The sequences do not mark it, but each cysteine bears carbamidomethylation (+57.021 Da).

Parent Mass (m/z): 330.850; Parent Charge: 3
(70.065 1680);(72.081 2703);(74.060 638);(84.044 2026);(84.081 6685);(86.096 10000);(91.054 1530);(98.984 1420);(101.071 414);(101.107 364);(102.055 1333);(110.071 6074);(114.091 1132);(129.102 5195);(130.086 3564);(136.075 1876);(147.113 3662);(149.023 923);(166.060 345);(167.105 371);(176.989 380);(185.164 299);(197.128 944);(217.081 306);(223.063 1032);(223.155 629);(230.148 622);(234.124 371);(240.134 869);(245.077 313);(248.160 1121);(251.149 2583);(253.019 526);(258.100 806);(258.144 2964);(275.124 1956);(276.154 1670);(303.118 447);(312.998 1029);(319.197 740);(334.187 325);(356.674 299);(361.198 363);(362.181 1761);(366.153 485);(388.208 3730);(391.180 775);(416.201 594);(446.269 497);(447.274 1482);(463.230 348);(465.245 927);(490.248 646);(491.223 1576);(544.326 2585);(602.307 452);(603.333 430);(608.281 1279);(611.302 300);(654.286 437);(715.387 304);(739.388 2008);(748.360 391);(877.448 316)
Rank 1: LHHLVDEK (high)
PTMs: none; Calculated monoisotopic mass: 989.5294 Da; Bond coverage: 7 of 7; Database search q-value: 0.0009; Source protein: Bifunctional DNA-directed RNA polymerase subunit beta-beta' (rpoBC, O25806); Residues whose order the peaks leave open: none
Marked peaks: Imm-V 72.081, y1++ 74.060, Imm-E-H2O 84.044, Imm-K-NH3 84.081, Imm-L/I 86.096, Imm-K 101.107, Imm-E 102.055, Imm-H 110.071, y1-H2O 129.102, y1-NH3 130.086, y1 147.113, internal DE-CO 217.081, a2 223.155, internal DE 245.077, b2 251.149, y2-H2O 258.144, internal HH 275.124, y2 276.154, b3 388.208, y3 391.180, internal HLVD 465.245, y4 490.248, y5 603.333, b6 715.387, y7 877.448

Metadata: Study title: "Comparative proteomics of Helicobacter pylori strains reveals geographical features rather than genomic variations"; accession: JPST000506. Sample details: organism: Helicobacter pylori. The digestion used trypsin.